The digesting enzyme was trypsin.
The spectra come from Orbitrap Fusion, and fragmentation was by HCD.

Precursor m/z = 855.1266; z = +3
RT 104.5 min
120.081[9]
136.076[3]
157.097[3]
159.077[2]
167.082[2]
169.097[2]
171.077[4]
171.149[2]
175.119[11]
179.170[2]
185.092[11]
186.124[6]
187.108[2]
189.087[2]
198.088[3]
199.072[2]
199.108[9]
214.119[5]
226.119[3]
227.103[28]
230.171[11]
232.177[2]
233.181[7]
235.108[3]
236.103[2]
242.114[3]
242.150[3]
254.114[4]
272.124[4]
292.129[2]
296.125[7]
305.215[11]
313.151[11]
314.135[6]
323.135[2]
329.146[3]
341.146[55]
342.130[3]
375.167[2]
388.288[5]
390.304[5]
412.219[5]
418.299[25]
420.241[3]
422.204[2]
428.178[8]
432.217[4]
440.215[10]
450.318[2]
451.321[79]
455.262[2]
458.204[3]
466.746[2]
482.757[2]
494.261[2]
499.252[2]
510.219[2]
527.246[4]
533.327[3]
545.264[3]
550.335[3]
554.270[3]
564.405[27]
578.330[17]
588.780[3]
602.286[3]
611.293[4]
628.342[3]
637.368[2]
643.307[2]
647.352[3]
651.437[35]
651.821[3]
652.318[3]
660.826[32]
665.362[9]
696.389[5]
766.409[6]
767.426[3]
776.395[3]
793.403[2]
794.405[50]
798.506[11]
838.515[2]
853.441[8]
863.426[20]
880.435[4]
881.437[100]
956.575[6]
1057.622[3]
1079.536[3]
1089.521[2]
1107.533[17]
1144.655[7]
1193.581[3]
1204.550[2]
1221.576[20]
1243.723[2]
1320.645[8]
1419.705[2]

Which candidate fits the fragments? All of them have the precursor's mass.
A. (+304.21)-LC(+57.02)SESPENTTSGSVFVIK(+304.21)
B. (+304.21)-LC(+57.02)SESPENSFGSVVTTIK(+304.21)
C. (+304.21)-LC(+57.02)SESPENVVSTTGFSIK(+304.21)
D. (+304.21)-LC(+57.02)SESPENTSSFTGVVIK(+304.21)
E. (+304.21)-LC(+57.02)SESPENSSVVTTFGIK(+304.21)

Candidate C, (+304.21)-LC(+57.02)SESPENVVSTTGFSIK(+304.21). Totals of matched b and y ions: 9 for A, 9 for B, 17 for C, 9 for D and 9 for E.

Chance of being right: 99%
Peaks accounted for: 120.081 F immonium, 157.097 int. SP-CO, 159.077 int. TG, 167.082 int. SP-H2O, 169.097 int. VS-H2O, 171.077 int. ST-H2O, 185.092 int. SP, 186.124 int. NV-CO, 187.108 int. VS, 189.087 int. ST, 199.108 int. PE-CO, 214.119 int. NV, 227.103 int. PE, 235.108 int. FS, 292.129 int. GFS, 296.125 int. ESP-H2O, 305.215 intact tag, 314.135 int. ESP, 323.135 int. PEN-H2O, 341.146 int. PEN, 390.304 a(1), 418.299 b(1), 428.178 int. SPEN, 440.215 int. PENV, 451.321 y(1), 550.335 a(2), 564.405 y(2), 578.330 b(2), 637.368 a(3), 647.352 b(3)-H2O, 651.437 y(3), 665.362 b(3), 766.409 a(4), 776.395 b(4)-H2O, 794.405 b(4), 798.506 y(4), 853.441 a(5), 863.426 b(5)-H2O, 881.437 b(5), 956.575 y(6), 1057.622 y(7), 1079.536 a(7), 1089.521 b(7)-H2O, 1107.533 b(7), 1144.655 y(8), 1193.581 a(8), 1204.550 b(8)-NH3, 1221.576 b(8), 1243.723 y(9), 1320.645 b(9), 1419.705 b(10)